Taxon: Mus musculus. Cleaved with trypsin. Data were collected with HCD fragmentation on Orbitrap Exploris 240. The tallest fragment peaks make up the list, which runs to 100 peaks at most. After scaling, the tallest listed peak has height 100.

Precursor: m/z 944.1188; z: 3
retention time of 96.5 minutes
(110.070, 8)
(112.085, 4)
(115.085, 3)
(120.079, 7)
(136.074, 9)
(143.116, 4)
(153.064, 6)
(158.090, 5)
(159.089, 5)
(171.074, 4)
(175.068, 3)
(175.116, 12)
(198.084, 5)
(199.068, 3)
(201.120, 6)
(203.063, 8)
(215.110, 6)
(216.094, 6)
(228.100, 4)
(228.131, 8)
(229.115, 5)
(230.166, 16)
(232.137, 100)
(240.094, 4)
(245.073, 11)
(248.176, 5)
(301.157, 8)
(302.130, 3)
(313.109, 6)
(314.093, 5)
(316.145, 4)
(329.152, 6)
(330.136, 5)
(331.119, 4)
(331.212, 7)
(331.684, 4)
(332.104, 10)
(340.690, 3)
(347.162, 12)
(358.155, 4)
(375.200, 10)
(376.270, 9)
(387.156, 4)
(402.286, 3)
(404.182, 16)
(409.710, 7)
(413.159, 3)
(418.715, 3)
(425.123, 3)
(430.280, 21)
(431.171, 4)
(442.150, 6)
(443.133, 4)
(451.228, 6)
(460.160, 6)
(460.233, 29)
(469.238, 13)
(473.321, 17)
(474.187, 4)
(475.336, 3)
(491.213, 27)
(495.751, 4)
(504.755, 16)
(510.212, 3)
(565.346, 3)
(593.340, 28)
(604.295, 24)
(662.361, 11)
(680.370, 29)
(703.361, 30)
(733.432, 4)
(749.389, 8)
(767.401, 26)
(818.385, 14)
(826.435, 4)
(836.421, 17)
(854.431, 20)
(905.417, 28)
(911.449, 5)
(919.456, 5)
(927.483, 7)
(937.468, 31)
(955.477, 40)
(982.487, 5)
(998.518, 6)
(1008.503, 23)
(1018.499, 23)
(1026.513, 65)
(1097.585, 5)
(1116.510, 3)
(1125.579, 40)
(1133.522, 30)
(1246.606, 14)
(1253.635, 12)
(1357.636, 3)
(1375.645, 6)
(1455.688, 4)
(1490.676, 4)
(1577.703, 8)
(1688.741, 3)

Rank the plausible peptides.
[TMT6plex]-TVYSSSTAVQSDEIDLSDVLSGN[Deamidated]GR
Confidence in the match: near certain, 99%

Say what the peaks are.
y1	175.116
y2	232.137
y3	347.162
y4	404.182
y5	491.213
y6	604.295
y7	703.361
y8	818.385
y9	905.417
y10	1018.499
y11	1133.522
y12	1246.606
y13	1375.645
y14	1490.676
y15	1577.703
b1	331.212
b2	430.280
b3	593.340
b4	680.370
b5	767.401
b6	854.431
b7	955.477
b8	1026.513
b9	1125.579
b10	1253.635
b12	1455.688
y1-NH3	158.090
y2-NH3	215.110
y3-H2O	329.152
y3-NH3	330.136
y4-NH3	387.156
y5-NH3	474.187
y13-H2O	1357.636
y16-NH3	1688.741
b4-H2O	662.361
b5-H2O	749.389
b6-H2O	836.421
b7-H2O	937.468
b8-H2O	1008.503
a2	402.286
a3	565.346
a6	826.435
a7	927.483
a8	998.518
a9	1097.585
internal-SS	175.068
internal-QS-H2O	198.084
internal-LS	201.120
internal-SD	203.063
internal-QS	216.094
internal-VQ	228.131
internal-ID	229.115
internal-DE	245.073
internal-SDV	302.130
internal-QSD-H2O	313.109
internal-SDE-H2O	314.093
internal-DLS	316.145
internal-QSD	331.119
internal-SDE	332.104
internal-DEI	358.155
internal-DLSD	431.171
internal-QSDE	460.160
Imm-R-NH3	112.085
Imm-Y	136.074
tag ion	230.166